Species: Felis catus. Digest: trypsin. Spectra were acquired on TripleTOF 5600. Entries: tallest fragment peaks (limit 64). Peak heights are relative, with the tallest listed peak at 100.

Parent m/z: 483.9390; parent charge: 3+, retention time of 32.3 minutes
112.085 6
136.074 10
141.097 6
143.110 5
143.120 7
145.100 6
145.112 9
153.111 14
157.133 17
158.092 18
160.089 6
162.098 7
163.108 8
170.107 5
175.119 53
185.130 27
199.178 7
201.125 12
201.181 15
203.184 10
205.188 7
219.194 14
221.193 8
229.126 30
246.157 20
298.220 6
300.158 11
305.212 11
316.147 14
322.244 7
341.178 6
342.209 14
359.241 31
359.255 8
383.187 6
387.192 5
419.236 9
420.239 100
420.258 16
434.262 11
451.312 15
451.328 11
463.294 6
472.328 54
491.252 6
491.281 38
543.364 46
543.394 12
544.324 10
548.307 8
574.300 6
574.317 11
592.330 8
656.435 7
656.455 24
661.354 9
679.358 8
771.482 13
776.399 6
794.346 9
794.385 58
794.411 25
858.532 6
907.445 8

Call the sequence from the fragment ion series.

For the precursor at m/z 483.9390 in charge state 3+, the neutral mass is 1448.795 Da.

Stepping through the y ions from the C-terminus, beginning from water plus a proton (19.018):
y1 175.119: +156.101 = R
y2 246.157: +71.038 = A
y3 359.241: +113.084 = L/I
y4 472.328: +113.087 = L/I
y5 543.364: +71.036 = A
y6 656.455: +113.091 = L/I
y7 771.482: +115.027 = D
From the final y ion to the whole peptide (MH+): 678.32 = a gap that this step does not resolve

b fragments, read from the N-terminus, starting with one proton (1.007):
b1 420.239: +419.232 = D with the terminal +304.21
b2 491.281: +71.042 = A
b3 592.330: +101.049 = T
b4 679.358: +87.028 = S
b5 794.385: +115.027 = D

The peptide comes out as (itraq8)-DATSDLAIIAR, calculated mass 1448.814 Da. Caveat: nothing in these steps tells L from I.

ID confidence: 0.99
Peak annotations: 175.119 (y1 +R); 246.157 (y2 +A); 359.241 (y3 +I); 472.328 (y4 +I); 543.364 (y5 +A); 656.455 (y6 +L); 771.482 (y7 +D); 420.239 (b1 +(itraq8)-D); 491.281 (b2 +A); 592.330 (b3 +T); 679.358 (b4 +S); 794.385 (b5 +D); 158.092 (y1-17); 229.126 (y2-17); 342.209 (y3-17); 574.317 (b3-18); 661.354 (b4-18); 157.133 (int. LA-28); 185.130 (int. LA); 300.158 (int. DLA); 387.192 (int. SDLA); 305.212 (intact tag)